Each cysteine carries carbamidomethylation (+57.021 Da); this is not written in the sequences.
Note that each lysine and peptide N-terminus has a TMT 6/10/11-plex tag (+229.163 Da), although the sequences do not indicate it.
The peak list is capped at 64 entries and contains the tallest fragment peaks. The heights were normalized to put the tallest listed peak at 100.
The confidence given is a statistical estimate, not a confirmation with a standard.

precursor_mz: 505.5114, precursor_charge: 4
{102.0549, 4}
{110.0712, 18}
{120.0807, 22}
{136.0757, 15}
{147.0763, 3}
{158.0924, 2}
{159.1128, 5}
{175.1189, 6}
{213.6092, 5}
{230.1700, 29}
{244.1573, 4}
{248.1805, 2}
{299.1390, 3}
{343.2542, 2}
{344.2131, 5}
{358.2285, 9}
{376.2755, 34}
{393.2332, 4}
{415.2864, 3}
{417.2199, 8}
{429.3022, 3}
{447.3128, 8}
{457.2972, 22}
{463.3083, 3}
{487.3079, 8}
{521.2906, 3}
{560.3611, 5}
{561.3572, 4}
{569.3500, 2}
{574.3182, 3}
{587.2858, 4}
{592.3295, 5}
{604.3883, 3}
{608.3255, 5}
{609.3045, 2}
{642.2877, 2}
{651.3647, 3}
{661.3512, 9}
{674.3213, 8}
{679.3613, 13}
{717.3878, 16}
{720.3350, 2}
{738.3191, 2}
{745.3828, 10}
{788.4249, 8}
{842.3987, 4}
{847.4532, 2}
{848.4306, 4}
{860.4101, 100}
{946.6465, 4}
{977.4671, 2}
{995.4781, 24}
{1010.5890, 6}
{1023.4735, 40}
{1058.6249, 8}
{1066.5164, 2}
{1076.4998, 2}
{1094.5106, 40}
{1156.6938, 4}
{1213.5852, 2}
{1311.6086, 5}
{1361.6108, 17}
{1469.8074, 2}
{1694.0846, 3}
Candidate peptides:
* YQSHDYAFSSVEK - very strong
PTMs: only the fixed ones; Elemental formula: C86[13C]8H137N19[15N]2O28; Cleavages seen: 9 of 12; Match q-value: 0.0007; Organism: Homo sapiens; Neutral mass: 2018.016 Da; Residues the ladder does not order: F8-S10, V11-E12
Assignments:
{102.0549, 4} "imm. E"
{110.0712, 18} "imm. H"
{120.0807, 22} "imm. F"
{136.0757, 15} "imm. Y"
{147.0763, 3} "?"
{158.0924, 2} "?"
{159.1128, 5} "?"
{175.1189, 6} "?"
{213.6092, 5} "?"
{230.1700, 29} "tag ion"
{244.1573, 4} "y2-H2O 2+"
{248.1805, 2} "?"
{299.1390, 3} "?"
{343.2542, 2} "?"
{344.2131, 5} "?"
{358.2285, 9} "?"
{376.2755, 34} "y1"
{393.2332, 4} "b1"
{415.2864, 3} "?"
{417.2199, 8} "?"
{429.3022, 3} "?"
{447.3128, 8} "?"
{457.2972, 22} "?"
{463.3083, 3} "?"
{487.3079, 8} "y2-H2O"
{521.2906, 3} "b2"
{560.3611, 5} "?"
{561.3572, 4} "?"
{569.3500, 2} "?"
{574.3182, 3} "?"
{587.2858, 4} "?"
{592.3295, 5} "?"
{604.3883, 3} "y3"
{608.3255, 5} "b3"
{609.3045, 2} "?"
{642.2877, 2} "?"
{651.3647, 3} "?"
{661.3512, 9} "?"
{674.3213, 8} "?"
{679.3613, 13} "?"
{717.3878, 16} "a4"
{720.3350, 2} "?"
{738.3191, 2} "?"
{745.3828, 10} "b4"
{788.4249, 8} "?"
{842.3987, 4} "b5-H2O"
{847.4532, 2} "?"
{848.4306, 4} "?"
{860.4101, 100} "b5"
{946.6465, 4} "?"
{977.4671, 2} "?"
{995.4781, 24} "a6"
{1010.5890, 6} "?"
{1023.4735, 40} "b6"
{1058.6249, 8} "?"
{1066.5164, 2} "a7"
{1076.4998, 2} "b7-H2O"
{1094.5106, 40} "b7"
{1156.6938, 4} "?"
{1213.5852, 2} "?"
{1311.6086, 5} "?"
{1361.6108, 17} "?"
{1469.8074, 2} "?"
{1694.0846, 3} "?"

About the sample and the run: Taxonomy: Homo sapiens. The sample: material: esophageal biopsy; multiplexed: Barrett's esophagus, paired adjacent normal and non-Barrett's control biopsies. The protease here was trypsin. Data were collected on Q Exactive HF-X. Fragment m/z values are singly charged equivalents where a charge could be assigned, and as recorded otherwise.